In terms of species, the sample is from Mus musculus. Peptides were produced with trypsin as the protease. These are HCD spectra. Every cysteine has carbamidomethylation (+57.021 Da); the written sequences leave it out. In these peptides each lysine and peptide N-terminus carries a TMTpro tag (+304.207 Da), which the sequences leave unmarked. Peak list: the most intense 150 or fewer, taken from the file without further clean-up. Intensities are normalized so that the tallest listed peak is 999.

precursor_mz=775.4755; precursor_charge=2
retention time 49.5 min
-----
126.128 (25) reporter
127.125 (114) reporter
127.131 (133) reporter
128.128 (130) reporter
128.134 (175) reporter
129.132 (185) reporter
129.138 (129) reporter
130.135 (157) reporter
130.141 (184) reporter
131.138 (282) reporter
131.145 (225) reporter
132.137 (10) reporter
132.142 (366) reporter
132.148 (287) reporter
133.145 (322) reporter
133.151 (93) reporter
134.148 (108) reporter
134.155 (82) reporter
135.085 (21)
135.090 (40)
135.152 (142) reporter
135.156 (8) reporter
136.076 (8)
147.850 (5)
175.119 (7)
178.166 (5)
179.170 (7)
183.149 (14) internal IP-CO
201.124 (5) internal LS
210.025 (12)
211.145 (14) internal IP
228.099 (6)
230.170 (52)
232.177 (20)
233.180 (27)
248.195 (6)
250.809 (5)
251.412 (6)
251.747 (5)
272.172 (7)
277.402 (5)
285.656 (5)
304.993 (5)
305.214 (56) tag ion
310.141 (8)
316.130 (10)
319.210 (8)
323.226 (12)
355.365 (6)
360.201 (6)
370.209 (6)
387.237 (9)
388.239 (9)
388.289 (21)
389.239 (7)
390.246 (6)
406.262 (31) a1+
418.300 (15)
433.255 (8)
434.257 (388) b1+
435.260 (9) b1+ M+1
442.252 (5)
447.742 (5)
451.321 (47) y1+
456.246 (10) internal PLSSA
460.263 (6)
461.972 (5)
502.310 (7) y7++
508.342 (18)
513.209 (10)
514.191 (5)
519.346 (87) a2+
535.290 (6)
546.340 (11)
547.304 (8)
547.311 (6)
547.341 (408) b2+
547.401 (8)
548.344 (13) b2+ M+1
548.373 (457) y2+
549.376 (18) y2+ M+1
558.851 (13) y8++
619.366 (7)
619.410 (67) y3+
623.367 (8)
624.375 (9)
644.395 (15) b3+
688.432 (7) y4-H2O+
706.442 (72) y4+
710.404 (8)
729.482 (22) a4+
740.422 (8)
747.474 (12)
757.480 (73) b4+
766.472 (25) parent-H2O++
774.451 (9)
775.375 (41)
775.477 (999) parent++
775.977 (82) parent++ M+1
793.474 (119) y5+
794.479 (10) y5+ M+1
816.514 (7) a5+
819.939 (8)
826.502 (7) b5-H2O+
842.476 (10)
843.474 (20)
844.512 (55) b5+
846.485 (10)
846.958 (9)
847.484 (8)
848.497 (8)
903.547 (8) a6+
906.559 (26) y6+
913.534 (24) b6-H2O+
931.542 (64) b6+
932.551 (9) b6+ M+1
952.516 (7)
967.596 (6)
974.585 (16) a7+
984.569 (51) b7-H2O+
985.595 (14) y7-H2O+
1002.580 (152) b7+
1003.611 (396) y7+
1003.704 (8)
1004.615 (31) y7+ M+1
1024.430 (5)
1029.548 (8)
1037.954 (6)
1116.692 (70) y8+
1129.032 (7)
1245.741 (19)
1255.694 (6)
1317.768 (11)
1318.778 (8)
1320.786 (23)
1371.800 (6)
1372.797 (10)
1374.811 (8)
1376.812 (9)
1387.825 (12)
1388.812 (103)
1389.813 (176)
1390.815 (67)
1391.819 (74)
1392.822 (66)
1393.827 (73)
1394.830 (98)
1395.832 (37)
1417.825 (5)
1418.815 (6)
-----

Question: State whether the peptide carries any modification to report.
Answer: No, none.

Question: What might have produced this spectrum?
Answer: EIPLSSAPK - 99%

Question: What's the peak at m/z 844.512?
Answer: Ion: b5+. m/z: 844.512. Corresponds to the first 5 residues (EIPLS), charge 1+.

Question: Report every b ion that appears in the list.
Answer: b1, b2, b3, b4, b5, b6 and b7.

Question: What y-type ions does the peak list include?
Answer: y1, y2, y3, y4, y5, y6, y7 and y8.

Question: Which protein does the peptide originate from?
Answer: Protein SYS1 homolog (Sys1, Q78S06), residues 145 to 153.